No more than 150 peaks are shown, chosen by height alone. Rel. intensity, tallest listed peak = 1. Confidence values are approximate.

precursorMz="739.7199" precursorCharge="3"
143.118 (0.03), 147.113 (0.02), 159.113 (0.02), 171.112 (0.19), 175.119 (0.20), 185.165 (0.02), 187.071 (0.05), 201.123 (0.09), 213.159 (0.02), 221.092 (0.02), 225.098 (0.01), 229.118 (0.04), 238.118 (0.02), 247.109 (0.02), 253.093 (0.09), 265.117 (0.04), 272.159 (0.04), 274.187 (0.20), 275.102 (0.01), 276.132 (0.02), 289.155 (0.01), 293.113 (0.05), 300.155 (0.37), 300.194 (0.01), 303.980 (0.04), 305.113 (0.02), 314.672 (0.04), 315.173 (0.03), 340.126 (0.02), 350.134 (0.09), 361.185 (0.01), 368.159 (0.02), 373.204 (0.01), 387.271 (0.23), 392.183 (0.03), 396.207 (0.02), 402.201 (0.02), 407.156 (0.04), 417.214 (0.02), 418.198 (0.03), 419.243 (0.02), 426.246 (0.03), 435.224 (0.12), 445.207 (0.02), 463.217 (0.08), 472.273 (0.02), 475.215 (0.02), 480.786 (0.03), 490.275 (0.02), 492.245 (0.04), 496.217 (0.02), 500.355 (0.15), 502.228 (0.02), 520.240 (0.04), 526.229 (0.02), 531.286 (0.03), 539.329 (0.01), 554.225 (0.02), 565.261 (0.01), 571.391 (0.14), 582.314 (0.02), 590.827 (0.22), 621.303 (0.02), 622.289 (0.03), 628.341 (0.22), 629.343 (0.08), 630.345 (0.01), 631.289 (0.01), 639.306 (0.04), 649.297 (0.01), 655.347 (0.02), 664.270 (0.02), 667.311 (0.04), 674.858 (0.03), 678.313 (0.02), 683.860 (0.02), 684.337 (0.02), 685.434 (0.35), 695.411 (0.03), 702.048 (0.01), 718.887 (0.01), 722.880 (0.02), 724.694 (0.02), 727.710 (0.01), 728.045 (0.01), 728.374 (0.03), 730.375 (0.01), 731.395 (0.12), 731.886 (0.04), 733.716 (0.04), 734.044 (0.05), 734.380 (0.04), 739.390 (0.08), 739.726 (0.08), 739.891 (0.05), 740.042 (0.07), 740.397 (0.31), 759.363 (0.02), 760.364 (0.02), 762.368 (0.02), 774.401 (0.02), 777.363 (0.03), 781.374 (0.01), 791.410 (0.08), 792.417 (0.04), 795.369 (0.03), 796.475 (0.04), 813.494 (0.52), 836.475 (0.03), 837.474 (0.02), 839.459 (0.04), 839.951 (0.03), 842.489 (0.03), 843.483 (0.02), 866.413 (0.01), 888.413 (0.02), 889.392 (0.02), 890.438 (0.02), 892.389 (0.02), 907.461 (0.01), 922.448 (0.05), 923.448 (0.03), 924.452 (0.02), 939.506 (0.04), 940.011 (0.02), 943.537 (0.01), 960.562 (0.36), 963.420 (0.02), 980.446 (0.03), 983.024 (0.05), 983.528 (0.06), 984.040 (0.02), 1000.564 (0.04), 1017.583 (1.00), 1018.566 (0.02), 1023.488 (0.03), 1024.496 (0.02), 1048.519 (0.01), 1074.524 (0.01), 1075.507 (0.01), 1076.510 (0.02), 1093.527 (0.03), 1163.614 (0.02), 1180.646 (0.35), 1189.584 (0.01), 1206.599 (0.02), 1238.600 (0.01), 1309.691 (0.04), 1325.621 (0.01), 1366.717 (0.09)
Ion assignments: {"175.119": "y1", "426.246": "y4", "539.329": "y5", "695.411": "y7", "842.489": "y8", "490.275": "y9²⁺", "718.887": "y14²⁺", "839.459": "y16²⁺", "939.506": "y18²⁺", "983.024": "y19²⁺", "253.093": "b2", "340.126": "b3", "781.374": "b7", "1238.600": "b12", "774.401": "y15-NH3²⁺", "225.098": "a2", "733.716": "p-H2O³⁺", "734.044": "p-H2O³⁺+i", "734.380": "p-H2O³⁺+2i", "940.011": "y18²⁺+i", "983.528": "y19²⁺+i"}
What it could be: {"DHSSLLQGTLADHFGVLPGPR": "90%"}
Mods: none; Chemical formula: C98H153N29O30; Error: +1.8 ppm; Intensity explained: 9%; Bond coverage: 10 of 20; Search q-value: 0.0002; Protein's organism: Bos taurus; Precursor neutral mass: 2216.138 Da
Probable second peptide in the scan: LGEYGFQNALIVR, 2+, precursor 740.40. Ions: b2 171.112, y2 274.187, b3 300.155, y3 387.271, b4 463.217, y4 500.355, b5 520.240, y5 571.391, b6 667.311, y6 685.434, b7 795.369, y7 813.494, y8 960.562, b9 980.446, y9 1017.583, b10 1093.527, y10 1180.646, y11 1309.691, y12 1366.717

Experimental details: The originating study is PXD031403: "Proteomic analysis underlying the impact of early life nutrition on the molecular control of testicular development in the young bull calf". The material is from Bos taurus. Recorded for this sample: material: testes parenchyma. Enzyme used for proteolysis: trypsin. For these measurements the instrument was Q Exactive and fragmentation was done by HCD.